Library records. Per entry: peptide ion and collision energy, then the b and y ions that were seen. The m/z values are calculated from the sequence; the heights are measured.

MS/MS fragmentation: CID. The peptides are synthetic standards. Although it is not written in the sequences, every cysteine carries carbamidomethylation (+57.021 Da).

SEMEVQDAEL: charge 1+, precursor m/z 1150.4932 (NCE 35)
332.182 1 y3
348.122 1 b3
447.209 1 y4
477.165 5 b4
575.267 14 y5
576.233 8 b5
674.336 8 y6
704.292 9 b6
803.378 7 y7
819.319 14 b7
890.356 38 b8
934.419 4 y8
1019.399 100 b9
1063.461 1 y9

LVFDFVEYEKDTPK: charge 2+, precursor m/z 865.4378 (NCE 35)
244.166 1 y2
345.213 10 y3
360.228 3 b3
460.240 5 y4
475.255 9 b4
505.245 1 y8^2+
554.780 1 y9^2+
588.335 15 y5
622.324 9 b5
685.827 7 y11^2+
693.335 2 b11^2+
717.378 13 y6
721.392 6 b6
743.859 1 b12^2+
759.362 100 y12^2+
792.385 1 b13^2+
808.896 12 y13^2+
850.435 5 b7
880.441 26 y7
1009.484 49 y8
1013.498 4 b8
1108.552 35 y9
1142.540 6 b9
1255.620 21 y10
1270.635 2 b10
1370.647 12 y11
1385.662 17 b11
1486.710 18 b12
1517.716 14 y12
1583.763 1 b13
1616.784 1 y13

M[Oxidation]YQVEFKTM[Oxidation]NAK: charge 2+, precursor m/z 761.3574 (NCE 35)
218.150 2 y2
311.106 20 b2
332.193 8 y3
428.223 2 y7^2+
439.165 73 b3
479.228 15 y4
522.247 1 b8^2+
538.233 35 b4
542.279 5 y9^2+
580.276 66 y5
606.308 28 y10^2+
652.786 4 b10^2+
667.276 32 b5
688.305 29 b11^2+
708.371 62 y6
814.344 23 b6
855.439 90 y7
942.439 7 b7
984.482 100 y8
1043.487 10 b8
1083.550 81 y9
1190.522 4 b9
1211.609 18 y10
1304.565 7 b10
1374.672 3 y11
1375.602 8 b11

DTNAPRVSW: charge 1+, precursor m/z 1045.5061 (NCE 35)
292.129 1 y2
331.125 1 b3
391.198 1 y3
402.162 1 b4
499.215 1 b5
547.299 1 y4
644.352 8 y5
655.316 4 b6
715.389 4 y6
754.384 2 b7
829.432 3 y7
841.416 4 b8
930.479 100 y8

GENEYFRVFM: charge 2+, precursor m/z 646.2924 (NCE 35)
187.071 1 b2
297.127 25 y2
301.114 2 b3
350.186 1 y5^2+
396.195 6 y3
430.157 7 b4
448.698 1 b7^2+
496.239 1 y7^2+
498.233 10 b8^2+
552.296 25 y4
553.260 23 y8^2+
571.767 100 b9^2+
593.220 13 b5
617.782 6 y9^2+
699.365 30 y5
740.289 8 b6
862.428 23 y6
896.390 16 b7
991.471 4 y7
995.458 48 b8
1105.514 4 y8
1142.526 25 b9

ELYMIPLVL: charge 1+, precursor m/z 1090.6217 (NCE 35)
406.197 3 b3
441.307 39 y4
537.238 7 b4
554.391 4 y5
650.322 30 b5
685.432 3 y6
747.375 4 b6
848.495 2 y7
860.459 10 b7
959.527 100 b8
961.579 2 y8

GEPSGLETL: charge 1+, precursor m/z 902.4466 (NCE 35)
284.124 1 b3
362.192 1 y3
371.156 1 b4
428.178 1 b5
475.276 1 y4
532.298 1 y5
541.262 12 b6
619.330 1 y6
670.304 29 b7
716.383 100 y7
771.352 32 b8
845.425 1 y8